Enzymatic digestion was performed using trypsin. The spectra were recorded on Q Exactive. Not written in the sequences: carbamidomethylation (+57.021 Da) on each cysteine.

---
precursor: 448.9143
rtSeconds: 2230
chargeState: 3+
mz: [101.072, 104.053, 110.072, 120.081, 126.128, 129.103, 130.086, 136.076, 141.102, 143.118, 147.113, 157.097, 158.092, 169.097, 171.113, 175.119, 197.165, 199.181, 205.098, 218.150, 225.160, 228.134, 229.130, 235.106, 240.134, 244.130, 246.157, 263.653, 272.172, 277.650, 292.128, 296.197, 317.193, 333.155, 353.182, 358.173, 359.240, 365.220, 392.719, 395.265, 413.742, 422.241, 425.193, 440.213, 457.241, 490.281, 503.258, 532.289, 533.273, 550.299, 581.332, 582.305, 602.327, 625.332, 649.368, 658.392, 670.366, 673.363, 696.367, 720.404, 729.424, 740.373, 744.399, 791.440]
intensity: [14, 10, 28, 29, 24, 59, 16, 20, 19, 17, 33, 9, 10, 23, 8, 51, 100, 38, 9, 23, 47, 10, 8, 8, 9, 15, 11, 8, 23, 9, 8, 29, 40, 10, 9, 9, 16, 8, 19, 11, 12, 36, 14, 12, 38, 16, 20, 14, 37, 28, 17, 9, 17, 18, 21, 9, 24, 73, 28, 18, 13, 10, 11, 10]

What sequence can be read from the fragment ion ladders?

For the precursor at m/z 448.9143 in charge state 3+, the neutral mass is 1343.721 Da.

y series | from C-terminus | start H2O + H+ (19.018):
y1 147.113: +128.095 = K
y2 218.150: +71.037 = A
y3 365.220: +147.070 = F
y4 422.241: +57.021 = G
y5 550.299: +128.058 = Q
y6 649.368: +99.069 = V
y7 720.404: +71.036 = A
y8 791.440: +71.036 = A
Last y ion to MH+: 553.29 = a stretch of undetermined residues

From a start of one proton (1.007), the b ions read from the N-terminal end:
b2 244.130: +243.123 = a gap (could be D + K, or R + S, in either order)
b3 358.173: +114.043 = N
b4 457.241: +99.068 = V
b6 625.332: +168.091 = a gap (could be A + P, in either order)
b7 696.367: +71.035 = A

Between the cleavages of b 457.241 and y 791.440, by the precursor mass: 97.05 = P

These singly charged ions give only part of the sequence: [gap 243.123]NVPAAVQGFAK.

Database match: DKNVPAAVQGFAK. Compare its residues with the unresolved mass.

- DK: calculated 243.122, observed 243.123
Peptide mass: 1343.720 Da (calculated).

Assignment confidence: 0.99
Interpreted peaks:
  129.10 y1-H2O+
  457.24 b4+
  533.27 y5-NH3+
  422.24 y4+
  147.11 y1+
  120.08 immonium F
  550.30 y5+
  696.37 b7+
  218.15 y2+
  649.37 y6+
  720.40 y7+
  625.33 b6+
  130.09 y1-NH3+
  244.13 b2+
  101.07 immonium Q
  440.21 b4-NH3+
  333.16 int(QGF)
  791.44 y8+
  358.17 b3+
  277.65 b5++
  240.13 int(PAA)
  365.22 y3+